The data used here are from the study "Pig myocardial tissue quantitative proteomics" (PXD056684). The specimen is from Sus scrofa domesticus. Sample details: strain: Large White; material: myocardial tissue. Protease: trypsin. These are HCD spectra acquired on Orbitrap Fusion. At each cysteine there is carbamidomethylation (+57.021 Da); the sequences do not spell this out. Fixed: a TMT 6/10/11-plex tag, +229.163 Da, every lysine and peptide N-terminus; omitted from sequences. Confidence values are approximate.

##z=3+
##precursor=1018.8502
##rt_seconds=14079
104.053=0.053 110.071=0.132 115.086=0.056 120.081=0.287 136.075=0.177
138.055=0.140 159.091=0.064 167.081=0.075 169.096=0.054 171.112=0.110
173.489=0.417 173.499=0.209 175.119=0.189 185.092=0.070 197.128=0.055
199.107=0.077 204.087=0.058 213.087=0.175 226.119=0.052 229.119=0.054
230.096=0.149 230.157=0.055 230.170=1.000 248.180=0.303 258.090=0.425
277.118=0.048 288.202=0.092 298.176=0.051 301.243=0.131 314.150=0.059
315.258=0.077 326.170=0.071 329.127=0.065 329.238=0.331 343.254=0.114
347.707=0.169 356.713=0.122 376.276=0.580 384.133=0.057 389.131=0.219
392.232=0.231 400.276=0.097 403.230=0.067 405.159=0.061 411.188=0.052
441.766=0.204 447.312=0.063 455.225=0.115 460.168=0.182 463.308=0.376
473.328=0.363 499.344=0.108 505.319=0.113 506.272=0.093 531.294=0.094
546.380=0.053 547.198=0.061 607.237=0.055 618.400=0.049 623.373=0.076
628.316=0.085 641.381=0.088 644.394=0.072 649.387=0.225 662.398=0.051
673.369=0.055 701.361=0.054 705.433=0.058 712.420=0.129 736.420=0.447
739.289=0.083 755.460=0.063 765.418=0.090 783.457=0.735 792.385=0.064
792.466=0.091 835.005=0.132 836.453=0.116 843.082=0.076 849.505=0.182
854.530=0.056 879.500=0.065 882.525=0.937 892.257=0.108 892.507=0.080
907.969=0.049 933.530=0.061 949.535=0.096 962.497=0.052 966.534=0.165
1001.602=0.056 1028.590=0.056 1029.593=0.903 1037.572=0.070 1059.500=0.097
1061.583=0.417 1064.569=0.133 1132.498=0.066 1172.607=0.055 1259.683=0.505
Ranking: {"VPAGSAAVFPCMASGYPTPDISWSK": "99%"}
Calculated monoisotopic mass: 3053.5396 Da | Mass error: -3.6 ppm | Observed mass: 3053.529 Da
Fragment matches:
ion	m/z
y(1)	376.276
y(2)	463.308
y(3)	649.387
y(4)	736.420
y(5)	849.505
y(7)	1061.583
y(7)²⁺	531.294
y(9)	1259.683
b(1)	329.238
b(5)	641.381
b(6)	712.420
b(7)	783.457
b(8)	882.525
b(9)	1029.593
b(5)-H2O	623.373
a(1)	301.243
a(7)	755.460
a(8)	854.530
a(9)	1001.602
internal PA	169.096
internal AV	171.112
internal PD-CO	185.092
internal PT	199.107
internal PD	213.087
internal PAG	226.119
internal DI	229.119
internal PC-CO	230.096
internal PC	258.090
internal PDI	326.170
internal PCM	389.131
internal FPC	405.159
internal PTPD	411.188
internal PAGSAA	455.225
internal PCMA	460.168
internal PCMAS	547.198
Imm-M	104.053
Imm-F	120.081
Imm-Y	136.075
Imm-W	159.091
tag ion	230.170